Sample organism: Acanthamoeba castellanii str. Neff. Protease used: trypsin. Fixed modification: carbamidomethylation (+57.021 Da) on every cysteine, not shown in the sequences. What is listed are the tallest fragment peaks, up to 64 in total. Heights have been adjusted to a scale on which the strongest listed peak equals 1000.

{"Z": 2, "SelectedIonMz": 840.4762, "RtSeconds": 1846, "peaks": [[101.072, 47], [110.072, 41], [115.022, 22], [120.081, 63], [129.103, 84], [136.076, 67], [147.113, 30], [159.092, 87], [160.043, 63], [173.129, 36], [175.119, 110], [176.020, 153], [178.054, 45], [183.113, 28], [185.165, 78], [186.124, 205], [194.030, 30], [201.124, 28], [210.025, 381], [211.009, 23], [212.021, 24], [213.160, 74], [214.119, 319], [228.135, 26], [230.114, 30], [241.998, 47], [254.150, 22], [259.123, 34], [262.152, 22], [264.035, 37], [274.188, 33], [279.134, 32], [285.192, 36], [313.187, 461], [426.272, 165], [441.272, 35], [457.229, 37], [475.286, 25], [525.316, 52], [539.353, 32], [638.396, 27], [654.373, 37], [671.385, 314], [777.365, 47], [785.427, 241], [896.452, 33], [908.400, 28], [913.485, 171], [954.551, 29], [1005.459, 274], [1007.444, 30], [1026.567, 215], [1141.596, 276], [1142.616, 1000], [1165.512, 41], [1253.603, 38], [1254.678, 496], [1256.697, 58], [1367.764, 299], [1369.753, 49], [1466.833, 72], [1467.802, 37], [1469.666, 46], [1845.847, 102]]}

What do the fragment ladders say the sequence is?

The precursor at m/z 840.4762, charge 2+, has a neutral mass of 1678.938 Da.

y ions, from the C-terminus, starting at water plus a proton (19.018):
y1 175.119: +156.101 = R
y2 274.188: +99.069 = V
y(n) 671.385: +397.197 = a stretch of undetermined residues
y(n) 785.427: +114.042 = N
y(n) 913.485: +128.058 = Q
y(n) 1026.567: +113.082 = L/I
y(n) 1141.596: +115.029 = D
y(n) 1254.678: +113.082 = L/I
y(n) 1367.764: +113.086 = L/I
y(n) 1466.833: +99.069 = V
The gap from the last y ion to the whole peptide (MH+) is 213.11, which corresponds to perhaps G + R, or N + V (order unknown)

In the b series, reading runs from the N-terminus and begins at a proton (1.007):
b2 214.119: +213.112 = perhaps G + R, or N + V (order unknown)
b3 313.187: +99.068 = V
b4 426.272: +113.085 = L/I
b5 539.353: +113.081 = L/I

From these steps alone: <gap 213.112>VLLDLQN<gap 397.197>VR. L is written for L/I.

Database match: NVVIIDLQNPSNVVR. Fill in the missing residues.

NV accounts for the 213.112 gap (calc. 213.111).
PSNV accounts for the 397.197 gap (calc. 397.196).
Total: 1678.937 Da calculated, 1678.938 Da from the precursor.

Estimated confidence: 99%
Peak labels:
| m/z | ion |
|---|---|
| 175.12 | y1 |
| 274.19 | y2 |
| 671.39 | y6 |
| 785.43 | y7 |
| 913.49 | y8 |
| 1026.57 | y9 |
| 1141.60 | y10 |
| 1254.68 | y11 |
| 1367.76 | y12 |
| 1466.83 | y13 |
| 214.12 | b2 |
| 313.19 | b3 |
| 426.27 | b4 |
| 539.35 | b5 |
| 896.45 | y8-NH3 |
| 186.12 | a2 |
| 285.19 | a3 |
| 185.17 | int VI-CO |
| 213.16 | int VI |
| 441.27 | int VIID |
| 101.07 | immonium Q |